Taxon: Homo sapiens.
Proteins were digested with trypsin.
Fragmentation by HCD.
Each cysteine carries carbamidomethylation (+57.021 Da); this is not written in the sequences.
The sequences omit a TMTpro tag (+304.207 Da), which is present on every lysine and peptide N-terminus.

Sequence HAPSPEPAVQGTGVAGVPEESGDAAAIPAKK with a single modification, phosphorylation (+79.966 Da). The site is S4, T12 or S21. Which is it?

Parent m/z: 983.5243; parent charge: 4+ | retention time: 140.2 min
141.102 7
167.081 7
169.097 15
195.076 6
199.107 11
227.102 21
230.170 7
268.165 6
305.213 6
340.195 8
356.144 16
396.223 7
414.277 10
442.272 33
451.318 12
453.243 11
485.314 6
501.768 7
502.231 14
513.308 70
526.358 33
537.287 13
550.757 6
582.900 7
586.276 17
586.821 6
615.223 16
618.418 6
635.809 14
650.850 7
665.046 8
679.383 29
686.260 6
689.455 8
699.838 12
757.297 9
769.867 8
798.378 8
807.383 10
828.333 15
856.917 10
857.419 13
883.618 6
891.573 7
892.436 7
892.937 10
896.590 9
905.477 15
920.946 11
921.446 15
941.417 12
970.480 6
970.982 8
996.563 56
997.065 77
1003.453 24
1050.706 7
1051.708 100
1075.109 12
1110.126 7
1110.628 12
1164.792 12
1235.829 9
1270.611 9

Site assignment: S4 (HAPS(ph)PEPAVQGTGVAGVPEESGDAAAIPAKK). Localization to S4 is in line with b6++ at 502.231, b8++ at 586.276 and b6 at 1003.453; localization to T12 is not. Checked against b8++ at 586.276, y14++ at 996.563 and b6 at 1003.453: S4 fits, no fit for S21.

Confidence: firm, 99%
Peak assignments: 451.318 -> y1; 883.618 -> y2; 1051.708 -> y4; 526.358 -> y4++; 1164.792 -> y5; 582.900 -> y5++; 1235.829 -> y6; 618.418 -> y6++; 689.455 -> y8++; 996.563 -> y14++; 1110.126 -> y17++; 442.272 -> b1; 513.308 -> b2; 1003.453 -> b6; 502.231 -> b6++; 550.757 -> b7++; 586.276 -> b8++; 1270.611 -> b9; 635.809 -> b9++; 699.838 -> b10++; 807.383 -> b13++; 856.917 -> b14++; 892.436 -> b15++; 920.946 -> b16++; 970.480 -> b17++; 679.383 -> b4-H3PO4; 340.195 -> b4-H3PO4++; 905.477 -> b6-H3PO4; 453.243 -> b6-H3PO4++; 501.768 -> b7-H3PO4++; 537.287 -> b8-H3PO4++; 586.821 -> b9-H3PO4++; 650.850 -> b10-H3PO4++; 769.867 -> b12-H2O++; 798.378 -> b13-H2O++; 414.277 -> a1; 485.314 -> a2; 141.102 -> int AP-CO; 169.097 -> int AP; 199.107 -> int PE-CO; 227.102 -> int PE; 268.165 -> int PAV; 356.144 -> int PEE; 396.223 -> int PAVQ; 615.223 -> int PEESGD; 305.213 -> cleaved tag; 857.419 -> b14++ 13C; 892.937 -> b15++ 13C; 921.446 -> b16++ 13C; 970.982 -> b17++ 13C; 997.065 -> y14++ 13C; 1110.628 -> y17++ 13C